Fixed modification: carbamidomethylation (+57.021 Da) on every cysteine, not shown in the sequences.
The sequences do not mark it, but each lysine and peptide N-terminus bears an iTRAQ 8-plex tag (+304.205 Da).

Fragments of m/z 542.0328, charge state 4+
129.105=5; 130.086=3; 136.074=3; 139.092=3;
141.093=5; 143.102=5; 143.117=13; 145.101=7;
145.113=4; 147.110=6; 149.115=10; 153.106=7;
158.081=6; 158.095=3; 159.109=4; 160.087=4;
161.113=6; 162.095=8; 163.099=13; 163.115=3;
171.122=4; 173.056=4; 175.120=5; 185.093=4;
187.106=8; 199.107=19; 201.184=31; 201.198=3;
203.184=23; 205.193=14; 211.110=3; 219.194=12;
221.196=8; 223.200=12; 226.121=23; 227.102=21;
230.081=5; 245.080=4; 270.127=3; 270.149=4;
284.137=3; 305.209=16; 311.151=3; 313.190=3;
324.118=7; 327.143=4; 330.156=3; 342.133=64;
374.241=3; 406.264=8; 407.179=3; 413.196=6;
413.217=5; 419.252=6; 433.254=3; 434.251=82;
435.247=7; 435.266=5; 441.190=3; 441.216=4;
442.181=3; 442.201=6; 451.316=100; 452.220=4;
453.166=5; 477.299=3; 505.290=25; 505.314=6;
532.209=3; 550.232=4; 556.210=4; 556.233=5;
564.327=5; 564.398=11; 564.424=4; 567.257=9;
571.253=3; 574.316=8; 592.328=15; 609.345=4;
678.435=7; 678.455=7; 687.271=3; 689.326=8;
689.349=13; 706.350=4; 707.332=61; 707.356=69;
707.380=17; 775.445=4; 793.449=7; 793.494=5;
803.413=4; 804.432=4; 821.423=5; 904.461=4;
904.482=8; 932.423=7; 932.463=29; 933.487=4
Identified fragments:
406.264	a1
434.251	b1
451.316	y1
477.299	a2
505.290	b2
564.327	a3
564.398	y2
574.316	b3-H2O
592.328	b3
678.455	y4
689.349	b4-H2O
707.356	b4
904.461	a6
932.463	b6
Best hit: EASDPQPEDVDGGLK
ID confidence: 99%
PTMs: only the fixed ones | Elemental formula: C78[13C]14H149N23[15N]2O34 | Calculated mass: 2164.1109 Da | Precursor error: -4.1 ppm | Matched intensity: 36% | Bond coverage: 8 of 14 | Stretches of unproven order: P5-Q6, P7-D11

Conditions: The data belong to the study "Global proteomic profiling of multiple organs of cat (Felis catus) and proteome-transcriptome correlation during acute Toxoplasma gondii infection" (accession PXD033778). Material from Felis catus was analysed. The sample: time: 7 days post-infection. enzyme=trypsin. The data come from TripleTOF 5600.